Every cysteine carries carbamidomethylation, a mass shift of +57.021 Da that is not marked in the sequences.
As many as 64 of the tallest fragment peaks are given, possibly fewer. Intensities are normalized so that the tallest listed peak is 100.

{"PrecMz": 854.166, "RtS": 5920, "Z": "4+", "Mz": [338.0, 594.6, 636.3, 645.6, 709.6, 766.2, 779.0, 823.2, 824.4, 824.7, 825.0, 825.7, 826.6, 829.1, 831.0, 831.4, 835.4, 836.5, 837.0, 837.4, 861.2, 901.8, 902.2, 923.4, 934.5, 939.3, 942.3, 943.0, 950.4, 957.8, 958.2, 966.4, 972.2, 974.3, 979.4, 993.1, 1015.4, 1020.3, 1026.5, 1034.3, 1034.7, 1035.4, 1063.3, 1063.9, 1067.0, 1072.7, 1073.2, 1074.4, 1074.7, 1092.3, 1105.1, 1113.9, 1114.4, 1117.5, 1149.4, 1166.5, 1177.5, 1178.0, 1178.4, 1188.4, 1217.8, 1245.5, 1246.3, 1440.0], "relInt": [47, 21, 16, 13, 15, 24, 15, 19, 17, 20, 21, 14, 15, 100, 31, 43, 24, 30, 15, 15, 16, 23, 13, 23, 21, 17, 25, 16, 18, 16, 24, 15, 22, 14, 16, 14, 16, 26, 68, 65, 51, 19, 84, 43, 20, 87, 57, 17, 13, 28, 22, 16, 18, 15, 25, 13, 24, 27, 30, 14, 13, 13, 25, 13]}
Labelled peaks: 338.0: y2, 979.4: y7, 1245.5: y9, 958.2: y15++, 1063.3: y17++, 1113.9: y18++, 1178.0: y20++, 1246.3: y21++, 831.4: y21+++, 1015.4: y26+++, 1034.3: y27+++, 1072.7: y28+++, 923.4: b9, 1117.5: b11, 1188.4: b12, 645.6: b13++, 835.4: b17++, 943.0: b19++, 950.4: b26+++, 1026.5: b28+++, 826.6: b17-H2O++, 1149.4: y19++ or b22++
Rank 1: TPN(+0.98)GENPLVHGATPILGVDVWEHSYYIDYR [75%]; else TPNGEN(+0.98)PLVHGATPILGVDVWEHSYYIDYR [15%]
These differ only in where the modification sits.

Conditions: Organism: Rhizobium cf. leguminosarum. Sample details: material: whole cell lysate; treatment: sulfoquinovose. Protease for the digest: trypsin. The instrument was LTQ Orbitrap Elite, and the fragmentation method was CID. Fragment tolerance: 0.5 m/z.